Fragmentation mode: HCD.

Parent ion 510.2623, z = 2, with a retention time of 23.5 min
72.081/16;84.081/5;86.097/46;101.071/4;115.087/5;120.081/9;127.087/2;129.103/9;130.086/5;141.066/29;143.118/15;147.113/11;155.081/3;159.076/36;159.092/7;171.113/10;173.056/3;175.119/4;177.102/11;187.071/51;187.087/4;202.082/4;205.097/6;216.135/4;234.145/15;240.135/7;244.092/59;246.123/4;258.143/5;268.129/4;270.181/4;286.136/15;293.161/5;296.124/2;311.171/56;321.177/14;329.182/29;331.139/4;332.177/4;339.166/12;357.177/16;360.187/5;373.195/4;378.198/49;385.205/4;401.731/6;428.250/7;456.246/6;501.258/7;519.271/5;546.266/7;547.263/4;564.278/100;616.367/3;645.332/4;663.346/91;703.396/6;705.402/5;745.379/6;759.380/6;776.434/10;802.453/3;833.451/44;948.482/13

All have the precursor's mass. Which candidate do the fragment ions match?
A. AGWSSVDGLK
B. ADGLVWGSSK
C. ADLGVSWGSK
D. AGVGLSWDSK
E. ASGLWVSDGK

B

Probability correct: 99%
Fragment annotation:
m/z 564.278: y5
m/z 663.346: y6
m/z 244.092: b3
m/z 187.071: b2
m/z 378.198: y4
m/z 86.097: imm L/I
m/z 833.451: y8
m/z 159.076: a2
m/z 329.182: a4
m/z 357.177: b4
m/z 72.081: imm V
m/z 143.118: internal GL-CO
m/z 234.145: y2
m/z 321.177: y3
m/z 948.482: y9
m/z 339.166: b4-H2O
m/z 147.113: y1
m/z 171.113: internal GL
m/z 776.434: y7
m/z 129.103: y1-H2O
m/z 159.092: imm W
m/z 546.266: y5-H2O
m/z 428.250: a5
m/z 501.258: prec-H2O++
m/z 456.246: b5
m/z 84.081: imm K-NH3
m/z 130.086: y1-NH3
m/z 360.187: y4-H2O
m/z 385.205: internal DGLV
m/z 645.332: y6-H2O
m/z 332.177: y6++
m/z 270.181: internal GLV
m/z 331.139: internal WGS
m/z 216.135: y2-H2O
m/z 173.056: internal DG